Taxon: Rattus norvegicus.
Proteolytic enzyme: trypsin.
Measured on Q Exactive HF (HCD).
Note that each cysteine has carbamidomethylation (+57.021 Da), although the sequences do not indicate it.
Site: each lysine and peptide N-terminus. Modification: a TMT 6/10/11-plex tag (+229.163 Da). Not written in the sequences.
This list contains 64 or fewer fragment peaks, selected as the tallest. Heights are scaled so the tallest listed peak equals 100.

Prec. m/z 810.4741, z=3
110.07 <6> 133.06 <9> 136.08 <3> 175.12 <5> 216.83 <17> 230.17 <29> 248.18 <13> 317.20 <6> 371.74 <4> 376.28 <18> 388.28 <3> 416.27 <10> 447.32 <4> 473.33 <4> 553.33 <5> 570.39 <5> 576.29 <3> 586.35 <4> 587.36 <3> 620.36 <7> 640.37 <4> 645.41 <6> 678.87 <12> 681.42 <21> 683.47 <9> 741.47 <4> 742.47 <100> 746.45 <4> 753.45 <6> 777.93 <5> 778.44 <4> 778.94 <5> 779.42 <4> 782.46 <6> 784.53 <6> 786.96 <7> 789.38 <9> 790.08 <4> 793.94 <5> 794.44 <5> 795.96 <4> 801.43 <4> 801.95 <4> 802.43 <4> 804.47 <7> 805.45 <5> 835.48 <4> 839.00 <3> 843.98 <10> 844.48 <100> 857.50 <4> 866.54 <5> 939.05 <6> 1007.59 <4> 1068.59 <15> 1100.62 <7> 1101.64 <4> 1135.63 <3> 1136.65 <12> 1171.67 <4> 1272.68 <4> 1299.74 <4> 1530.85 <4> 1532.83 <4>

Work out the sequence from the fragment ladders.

Charge 3+ and m/z 810.4741 put the neutral mass of the precursor at 2428.400 Da.

Beginning at water plus a proton (19.018), read the y ions from the C-terminus:
y1 376.28: +357.26 = K(+229.16)
y2 447.32: +71.04 = A
y4 645.41: +198.09 = a gap, perhaps P + T
y5 742.47: +97.06 = P
y6 857.50: +115.03 = D
Beyond the last y ion, up to the whole peptide (MH+): 1571.91 = a gap, left open

b ladder from the N-terminus, baseline proton = 1.007:
b1 317.20: +316.19 = S with the terminal +229.16
b2 416.27: +99.07 = V
b3 553.33: +137.06 = H
b4 640.37: +87.04 = S
b5 753.45: +113.08 = L/I
b6 866.54: +113.09 = L/I
b8 1068.59: +202.05 = a gap, perhaps D + S

Joining the ladders at b 1068.59 and y 857.50: 504.33 = a gap, perhaps F + K(+229.16)

Combined: SVHSLL<gap 202.05><gap 504.33>DP<gap 198.09>AK. These steps give only the mass of each gap. L stands for leucine or isoleucine, which have the same mass.

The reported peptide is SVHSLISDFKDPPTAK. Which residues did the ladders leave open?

202.05 = SD (calculated 202.059)
504.33 = FK[TMT6plex] (calculated 504.326)
198.09 = PT (calculated 198.100)
The whole peptide comes to 2428.393 Da, against 2428.400 measured.

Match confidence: 0.99
Fragment matches:
imm(H): 110.07
whole tag: 230.17
b1: 317.20
y5²⁺: 371.74
y1: 376.28
a2: 388.28
b2: 416.27
y2: 447.32
b3: 553.33
b4: 640.37
y4: 645.41
y8²⁺: 681.42
y5: 742.47
b5: 753.45
b10-NH3²⁺: 778.44
y10²⁺: 782.46
b10²⁺: 786.96
parent-H2O³⁺: 804.47
b11-H2O²⁺: 835.48
y11²⁺: 839.00
b11²⁺: 844.48
y6: 857.50
b6: 866.54
y13²⁺: 939.05
y14²⁺: 1007.59
b8: 1068.59